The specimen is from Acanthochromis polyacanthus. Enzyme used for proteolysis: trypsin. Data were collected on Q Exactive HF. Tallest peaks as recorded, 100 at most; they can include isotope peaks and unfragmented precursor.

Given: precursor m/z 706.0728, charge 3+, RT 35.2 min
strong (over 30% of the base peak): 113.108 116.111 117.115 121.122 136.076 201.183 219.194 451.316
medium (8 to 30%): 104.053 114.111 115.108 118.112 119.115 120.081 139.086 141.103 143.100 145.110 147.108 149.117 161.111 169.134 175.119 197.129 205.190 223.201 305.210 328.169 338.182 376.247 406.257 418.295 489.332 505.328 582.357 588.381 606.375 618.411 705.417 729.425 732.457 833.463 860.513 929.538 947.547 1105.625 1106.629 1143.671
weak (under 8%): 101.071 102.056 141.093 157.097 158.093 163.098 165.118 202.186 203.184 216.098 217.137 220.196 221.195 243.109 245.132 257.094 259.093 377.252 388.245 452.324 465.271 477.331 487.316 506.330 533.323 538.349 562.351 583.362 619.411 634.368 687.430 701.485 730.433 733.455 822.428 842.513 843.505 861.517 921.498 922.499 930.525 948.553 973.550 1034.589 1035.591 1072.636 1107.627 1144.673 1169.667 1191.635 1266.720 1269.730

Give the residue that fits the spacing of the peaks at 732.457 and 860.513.
That is a gap of 128.056, so it matches glutamine (Q) (residue mass 128.059).

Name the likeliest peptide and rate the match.
[+304.2054]-TVINQSPVMLFMK[+304.2054] (prob. 0.99)

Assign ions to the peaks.
- immonium Q, 101.071
- immonium M, 104.053
- reporter ion, 113.108
- reporter ion, 114.111
- reporter ion, 115.108
- reporter ion, 116.111
- reporter ion, 117.115
- reporter ion, 118.112
- reporter ion, 119.115
- reporter ion, 121.122
- tag ion, 305.210
- int(PVM), 328.169
- b1, 406.257
- y1, 451.316
- a2, 477.331
- b2-H2O, 487.316
- b2, 505.328
- b2 isotope, 506.330
- y2, 582.357
- y2 isotope, 583.362
- b3, 618.411
- b3 isotope, 619.411
- y3, 729.425
- y3 isotope, 730.433
- b4, 732.457
- b4 isotope, 733.455
- y4, 842.513
- b5, 860.513
- b5 isotope, 861.517
- b6-H2O, 929.538
- b6-NH3, 930.525
- b6, 947.547
- b6 isotope, 948.553
- y5, 973.550
- y6, 1072.636
- b8, 1143.671
- b8 isotope, 1144.673
- y7, 1169.667

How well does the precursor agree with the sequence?
The calculated value is m/z 706.0755, and the resulting error is -3.8 ppm.